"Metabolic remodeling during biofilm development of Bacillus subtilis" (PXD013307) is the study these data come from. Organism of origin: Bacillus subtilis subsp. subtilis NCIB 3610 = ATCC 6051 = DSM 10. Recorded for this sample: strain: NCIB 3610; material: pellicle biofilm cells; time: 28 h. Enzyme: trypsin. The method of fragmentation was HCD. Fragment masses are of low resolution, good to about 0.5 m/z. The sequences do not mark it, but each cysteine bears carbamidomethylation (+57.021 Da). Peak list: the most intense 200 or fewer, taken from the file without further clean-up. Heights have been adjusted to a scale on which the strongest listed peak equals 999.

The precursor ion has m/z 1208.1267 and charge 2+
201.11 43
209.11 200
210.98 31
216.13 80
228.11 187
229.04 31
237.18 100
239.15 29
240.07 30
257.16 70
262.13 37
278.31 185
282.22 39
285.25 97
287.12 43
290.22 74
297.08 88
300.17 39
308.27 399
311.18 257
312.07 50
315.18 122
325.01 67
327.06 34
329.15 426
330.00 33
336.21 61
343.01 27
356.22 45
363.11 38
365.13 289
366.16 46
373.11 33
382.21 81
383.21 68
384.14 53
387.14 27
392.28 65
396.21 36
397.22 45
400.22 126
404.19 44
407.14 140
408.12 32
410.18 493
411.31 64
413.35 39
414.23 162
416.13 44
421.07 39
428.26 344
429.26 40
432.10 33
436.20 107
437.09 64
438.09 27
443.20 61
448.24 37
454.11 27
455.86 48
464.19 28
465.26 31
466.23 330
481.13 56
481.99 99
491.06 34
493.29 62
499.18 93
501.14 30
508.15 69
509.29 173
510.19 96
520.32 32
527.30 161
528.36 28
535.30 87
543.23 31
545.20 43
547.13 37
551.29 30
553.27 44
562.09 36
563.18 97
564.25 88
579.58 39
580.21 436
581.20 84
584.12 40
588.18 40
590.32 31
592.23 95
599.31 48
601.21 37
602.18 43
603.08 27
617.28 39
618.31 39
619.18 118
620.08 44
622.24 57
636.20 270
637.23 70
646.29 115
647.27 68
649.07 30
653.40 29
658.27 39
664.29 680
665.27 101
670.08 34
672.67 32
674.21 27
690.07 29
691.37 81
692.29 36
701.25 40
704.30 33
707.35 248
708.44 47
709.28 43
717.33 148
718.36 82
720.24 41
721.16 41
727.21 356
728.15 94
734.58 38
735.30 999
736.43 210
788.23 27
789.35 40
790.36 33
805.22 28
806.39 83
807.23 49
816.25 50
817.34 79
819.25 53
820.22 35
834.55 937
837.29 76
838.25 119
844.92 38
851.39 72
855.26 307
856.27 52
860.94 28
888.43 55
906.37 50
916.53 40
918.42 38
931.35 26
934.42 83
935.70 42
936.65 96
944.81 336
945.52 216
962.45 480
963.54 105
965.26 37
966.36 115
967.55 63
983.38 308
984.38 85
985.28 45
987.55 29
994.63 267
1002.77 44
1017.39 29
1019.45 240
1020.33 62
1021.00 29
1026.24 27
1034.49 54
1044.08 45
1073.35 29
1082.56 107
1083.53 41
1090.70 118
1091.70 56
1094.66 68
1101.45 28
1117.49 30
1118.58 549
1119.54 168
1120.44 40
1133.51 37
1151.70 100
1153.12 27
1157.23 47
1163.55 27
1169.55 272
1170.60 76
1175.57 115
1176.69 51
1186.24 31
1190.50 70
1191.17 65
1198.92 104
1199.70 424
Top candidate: LNTVVHAVQGVGASVQQFNTSMK (prob. 0.99)
PTMs: none; Elemental formula: C104H171N31O33S; Mass error: +0.5 ppm; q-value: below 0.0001; From protein: UPF0478 protein YtxG (ytxG, P40779); Residues: 76-98; Organism: Bacillus subtilis; Neutral mass: 2414.239 Da
Peaks accounted for: 228.11 b(2); 311.18 b(3)-H2O; 329.15 b(3); 365.13 y(3); 366.16 y(3) isotope; 400.22 a(4); 410.18 b(4)-H2O; 428.26 b(4); 429.26 b(4) isotope; 466.23 y(4); 499.18 a(5); 509.29 b(5)-H2O; 527.30 b(5); 528.36 b(5) isotope; 563.18 y(5)-NH3; 580.21 y(5); 581.20 y(5) isotope; 646.29 b(6)-H2O; 664.29 b(6); 665.27 b(6) isotope; 707.35 a(7); 717.33 b(7)-H2O; 727.21 y(6); 728.15 y(6) isotope; 735.30 b(7); 736.43 b(7) isotope; 806.39 a(8); 834.55 b(8); 837.29 y(7)-H2O; 855.26 y(7); 856.27 y(7) isotope; 934.42 a(9); 944.81 y(18) 2+; 945.52 b(9)-NH3; 962.45 b(9); 963.54 b(9) isotope; 966.36 y(8)-NH3; 967.55 y(8)-NH3 isotope; 983.38 y(8); 984.38 y(8) isotope; 994.63 y(19) 2+; 1019.45 b(10); 1020.33 b(10) isotope; 1082.56 y(9); 1083.53 y(9) isotope; 1118.58 b(11); 1119.54 b(11) isotope; 1151.70 y(22) 2+; 1169.55 y(10); 1170.60 y(10) isotope; 1175.57 b(12); 1176.69 b(12) isotope; 1198.92 precursor-H2O 2+